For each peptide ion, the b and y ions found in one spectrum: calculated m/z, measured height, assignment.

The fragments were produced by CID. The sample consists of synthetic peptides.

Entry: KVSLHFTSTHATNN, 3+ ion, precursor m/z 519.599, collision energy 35
158.105;1 = b3++
228.171;1 = b2+
247.104;7 = y2+
283.176;4 = b5++
315.203;1 = b3+
329.151;1 = y6++
348.151;3 = y3+
356.711;6 = b6++
407.235;4 = b7++
419.188;3 = y4+
423.191;1 = y8++
428.287;2 = b4+
496.725;7 = y9++
501.274;56 = b9++
556.247;2 = y5+
565.255;10 = y10++
565.346;10 = b5+
569.804;6 = b10++
605.322;9 = b11++
655.846;20 = b12++
657.295;12 = y6+
665.313;11 = y12++
712.414;6 = b6+
712.868;44 = b13++
714.847;100 = y13++
744.327;3 = y7+
813.462;1 = b7+
845.375;5 = y8+
900.494;1 = b8+
992.443;1 = y9+

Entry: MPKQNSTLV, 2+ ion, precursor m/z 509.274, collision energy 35
229.101;6 = b2+
231.170;28 = y2+
243.131;2 = b4++
300.152;1 = b5++
332.218;5 = y3+
343.668;4 = b6++
357.195;11 = b3+
394.192;12 = b7++
395.227;10 = y7++
419.250;25 = y4+
443.753;97 = y8++
450.734;100 = b8++
485.254;22 = b4+
533.293;2 = y5+
599.297;18 = b5+
661.352;6 = y6+
686.329;16 = b6+
787.377;57 = b7+
789.446;26 = y7+
886.499;54 = y8+
900.461;22 = b8+

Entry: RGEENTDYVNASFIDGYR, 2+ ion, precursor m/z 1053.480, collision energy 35
338.182;1 = y2+
343.172;3 = b3+
395.204;61 = y3+
472.215;8 = b4+
510.231;3 = y4+
571.285;1 = y10++
586.258;3 = b5+
589.757;1 = b10++
623.315;1 = y5+
625.276;2 = b11++
652.817;1 = y11++
687.306;5 = b6+
710.331;1 = y12++
742.326;1 = b13++
770.383;2 = y6+
798.868;1 = b14++
802.333;90 = b7+
856.382;2 = b15++
857.415;11 = y7+
882.397;1 = y15++
928.452;7 = y8+
946.919;5 = y16++
965.396;7 = b8+
966.424;3 = b17++
975.429;1 = y17++
1042.495;4 = y9+
1064.464;4 = b9+
1141.564;4 = y10+
1178.507;5 = b10+
1249.544;6 = b11+
1304.627;100 = y11+
1336.576;3 = b12+
1419.654;5 = y12+
1483.645;3 = b13+
1520.702;2 = y13+
1596.729;6 = b14+
1634.745;7 = y14+
1711.756;90 = b15+
1763.787;4 = y15+
1768.777;2 = b16+
1892.830;1 = y16+
1931.841;4 = b17+
1949.851;4 = y17+